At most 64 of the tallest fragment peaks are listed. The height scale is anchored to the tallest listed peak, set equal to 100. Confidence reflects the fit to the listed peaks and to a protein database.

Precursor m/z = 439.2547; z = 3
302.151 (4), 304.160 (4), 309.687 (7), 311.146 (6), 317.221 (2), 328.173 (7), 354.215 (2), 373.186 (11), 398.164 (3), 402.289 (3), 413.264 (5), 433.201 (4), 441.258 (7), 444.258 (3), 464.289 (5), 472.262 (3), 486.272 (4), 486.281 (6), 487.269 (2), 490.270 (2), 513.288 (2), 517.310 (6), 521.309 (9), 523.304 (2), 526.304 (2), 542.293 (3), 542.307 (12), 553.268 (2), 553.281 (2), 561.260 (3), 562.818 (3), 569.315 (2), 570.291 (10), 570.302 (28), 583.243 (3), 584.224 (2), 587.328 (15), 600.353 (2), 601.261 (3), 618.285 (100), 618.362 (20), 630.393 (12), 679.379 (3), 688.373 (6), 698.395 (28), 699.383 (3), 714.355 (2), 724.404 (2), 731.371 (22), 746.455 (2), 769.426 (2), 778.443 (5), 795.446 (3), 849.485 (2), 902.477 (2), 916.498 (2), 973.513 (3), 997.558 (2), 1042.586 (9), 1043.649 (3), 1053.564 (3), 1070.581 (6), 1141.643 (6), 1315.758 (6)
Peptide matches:
1) GNRLEKPGFAVK | 99%
Molecular formula: C59H98N18O16
Monoisotopic mass: 1314.7408 Da
Mass error: +1.1 ppm
Backbone bonds with an ion: 8 of 11
Protein match: Glycosylasparaginase (D1632_13275, A0A3M7LC66)
Residues: 320-331
Measured neutral mass: 1314.742 Da
Fragment annotation: 698.395 (b6); 570.302 (b5); 618.362 (y6); 542.307 (a5); 373.186 (internal PGFA); 521.309 (y5); 1042.586 (a10); 328.173 (b3); 441.258 (b4); 309.687 (y6(2+)); 1070.581 (b10); 311.146 (b3-NH3); 1315.758 (precursor); 486.281 (y9-NH3(2+)); 464.289 (y4); 413.264 (a4); 302.151 (internal PGF); 1053.564 (b10-NH3); 795.446 (b7); 746.455 (y7); 553.268 (b5-NH3); 317.221 (y3)

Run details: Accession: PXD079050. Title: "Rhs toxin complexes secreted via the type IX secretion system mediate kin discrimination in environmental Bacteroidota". The analysed material came from Chryseobacterium nematophagum. Conditions of this sample: material: culture supernatant (secreted proteins); genotype: wild type; time: overnight culture; extract: TCA precipitation. Protease for the digest: trypsin. Measured on timsTOF HT.